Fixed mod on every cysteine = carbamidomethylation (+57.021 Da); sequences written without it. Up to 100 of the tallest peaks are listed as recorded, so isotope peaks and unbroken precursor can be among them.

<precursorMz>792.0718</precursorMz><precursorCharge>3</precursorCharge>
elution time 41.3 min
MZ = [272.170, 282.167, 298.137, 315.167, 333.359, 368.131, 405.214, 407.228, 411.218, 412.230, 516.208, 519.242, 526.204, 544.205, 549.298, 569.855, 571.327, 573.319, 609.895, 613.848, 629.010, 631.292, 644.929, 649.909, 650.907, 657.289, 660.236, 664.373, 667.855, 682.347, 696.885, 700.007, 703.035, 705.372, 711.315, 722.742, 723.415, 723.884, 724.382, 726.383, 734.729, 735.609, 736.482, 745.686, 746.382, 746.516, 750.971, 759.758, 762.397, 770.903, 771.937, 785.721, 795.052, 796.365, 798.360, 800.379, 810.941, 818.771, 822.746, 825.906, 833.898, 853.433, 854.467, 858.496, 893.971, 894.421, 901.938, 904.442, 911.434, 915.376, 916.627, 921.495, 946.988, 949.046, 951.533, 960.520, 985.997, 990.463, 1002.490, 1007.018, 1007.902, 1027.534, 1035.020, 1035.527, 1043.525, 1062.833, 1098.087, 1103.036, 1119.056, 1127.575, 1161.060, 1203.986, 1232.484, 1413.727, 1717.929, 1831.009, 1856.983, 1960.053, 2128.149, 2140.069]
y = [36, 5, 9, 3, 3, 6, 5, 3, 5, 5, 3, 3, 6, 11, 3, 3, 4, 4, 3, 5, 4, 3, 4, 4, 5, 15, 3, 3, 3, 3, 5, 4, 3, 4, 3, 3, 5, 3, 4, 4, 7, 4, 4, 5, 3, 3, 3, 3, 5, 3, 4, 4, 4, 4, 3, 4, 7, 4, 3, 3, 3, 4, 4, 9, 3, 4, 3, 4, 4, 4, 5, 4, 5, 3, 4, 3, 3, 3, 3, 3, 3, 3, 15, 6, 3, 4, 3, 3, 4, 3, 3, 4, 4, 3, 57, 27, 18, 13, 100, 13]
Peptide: DMPAELPPGLVLAATPEREDPR
Match probability: 90%
PTMs: none
Chemical formula: C103H168N28O34S
Share of listed intensity explained: 43%
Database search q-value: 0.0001
Measured neutral mass: 2373.194 Da
Stretches of unproven order: D1-M2, P3-A4, P8-D20, P21-R22
Peak labels: y2 272.170, b5-H2O 526.204, b5 544.205, b6 657.289, y15++ 810.941, b19-NH3++ 985.997, b20-NH3++ 1043.525, y16 1717.929, y17 1831.009, y18 1960.053, y20 2128.149

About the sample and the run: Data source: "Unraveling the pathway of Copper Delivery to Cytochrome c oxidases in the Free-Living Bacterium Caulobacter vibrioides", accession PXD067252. Organism of origin: Caulobacter vibrioides NA1000. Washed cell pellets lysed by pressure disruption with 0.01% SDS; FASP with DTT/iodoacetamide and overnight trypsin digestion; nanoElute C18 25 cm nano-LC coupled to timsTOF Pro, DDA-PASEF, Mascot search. Protease used: trypsin. What were the spectra measured on? timsTOF Pro.